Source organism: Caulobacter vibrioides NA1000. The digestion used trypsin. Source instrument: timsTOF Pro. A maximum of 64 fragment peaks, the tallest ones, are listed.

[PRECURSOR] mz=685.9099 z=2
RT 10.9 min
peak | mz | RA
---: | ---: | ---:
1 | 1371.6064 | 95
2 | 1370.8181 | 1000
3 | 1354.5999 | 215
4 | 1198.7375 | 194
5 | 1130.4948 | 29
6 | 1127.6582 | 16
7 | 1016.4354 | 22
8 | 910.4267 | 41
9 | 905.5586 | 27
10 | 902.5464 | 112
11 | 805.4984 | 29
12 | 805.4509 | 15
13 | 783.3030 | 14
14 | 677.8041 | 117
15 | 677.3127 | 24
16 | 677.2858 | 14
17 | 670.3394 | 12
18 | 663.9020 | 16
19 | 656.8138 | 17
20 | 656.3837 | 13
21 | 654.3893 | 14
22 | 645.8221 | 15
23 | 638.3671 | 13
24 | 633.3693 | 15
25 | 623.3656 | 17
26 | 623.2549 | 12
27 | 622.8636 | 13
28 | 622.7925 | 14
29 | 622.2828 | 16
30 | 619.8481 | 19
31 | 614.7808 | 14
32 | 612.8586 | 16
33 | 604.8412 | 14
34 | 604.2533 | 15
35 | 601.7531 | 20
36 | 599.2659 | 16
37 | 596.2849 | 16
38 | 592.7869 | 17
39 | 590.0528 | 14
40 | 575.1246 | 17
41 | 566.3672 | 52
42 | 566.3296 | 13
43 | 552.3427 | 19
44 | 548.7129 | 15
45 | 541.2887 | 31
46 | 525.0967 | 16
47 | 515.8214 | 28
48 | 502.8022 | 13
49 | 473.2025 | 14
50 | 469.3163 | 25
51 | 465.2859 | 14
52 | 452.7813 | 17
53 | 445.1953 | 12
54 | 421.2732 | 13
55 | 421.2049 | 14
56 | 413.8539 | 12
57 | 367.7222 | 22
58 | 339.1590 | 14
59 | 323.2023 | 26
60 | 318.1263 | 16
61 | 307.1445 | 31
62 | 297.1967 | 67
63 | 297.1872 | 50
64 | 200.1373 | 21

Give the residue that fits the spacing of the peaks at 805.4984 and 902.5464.
The gap is 97.0480, which matches proline (P), residue mass 97.0528.

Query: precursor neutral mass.
Neutral mass: 1369.805 Da; formula: (m/z − 1.00728) × 2.

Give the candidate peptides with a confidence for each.
TAPAKPAPAPPKPK (99%)

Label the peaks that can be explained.
prec 1370.8181
y12 1198.7375
y9 902.5464
y5 566.3672
y8 805.4984
y10^2+ 515.8214
y4 469.3163
b13^2+ 612.8586
b12 1127.6582
b9 805.4509
b6 566.3296

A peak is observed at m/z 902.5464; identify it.
The ion y9 accounts for m/z 902.5464: the last 9 residues (PAPAPPKPK), charge 1+.

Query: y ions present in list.
y4, y5, y8, y9, y10 and y12.

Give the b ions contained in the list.
b6, b9, b12 and b13.